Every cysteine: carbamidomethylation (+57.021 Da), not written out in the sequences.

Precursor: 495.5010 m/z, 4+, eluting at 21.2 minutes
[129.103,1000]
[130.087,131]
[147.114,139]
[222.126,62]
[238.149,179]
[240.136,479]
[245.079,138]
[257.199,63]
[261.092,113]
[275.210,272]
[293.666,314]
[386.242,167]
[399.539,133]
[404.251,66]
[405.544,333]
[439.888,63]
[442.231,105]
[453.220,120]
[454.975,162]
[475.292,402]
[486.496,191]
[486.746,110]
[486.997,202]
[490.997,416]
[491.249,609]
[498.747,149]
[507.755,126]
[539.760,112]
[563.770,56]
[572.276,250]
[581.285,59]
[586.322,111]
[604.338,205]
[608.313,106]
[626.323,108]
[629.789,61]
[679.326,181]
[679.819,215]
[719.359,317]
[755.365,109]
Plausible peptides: {"EKKEEEKMEVDEAEKK": 0.99}
Chemical formula: C82H139N21O33S | Error: +9.3 ppm | Observed mass: 1977.975 Da | Residues whose order the peaks leave open: E1-K3, E4-K7, M8-E9
Marked peaks:
ion	m/z
y(1)-H2O	129.10
y(1)-NH3	130.09
y(1)	147.11
y(4)++	238.15
b(2)-H2O	240.14
internal DE	245.08
y(2)-H2O	257.20
internal ME	261.09
y(2)	275.21
y(5)-H2O++	293.67
b(3)	386.24
y(3)	404.25
b(7)-H2O++	442.23
y(4)	475.29
prec-H2O++++	491.00
prec-NH3++++	491.25
b(8)-H2O++	507.76
y(9)++	539.76
b(9)-H2O++	572.28
b(9)++	581.29
y(5)-H2O	586.32
y(5)	604.34
b(5)-H2O	626.32
b(11)-H2O++	679.33
b(11)-NH3++	679.82
y(6)	719.36
b(6)-H2O	755.37

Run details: Material from Homo sapiens was analysed. The sample was digested using trypsin. Fragmented using HCD.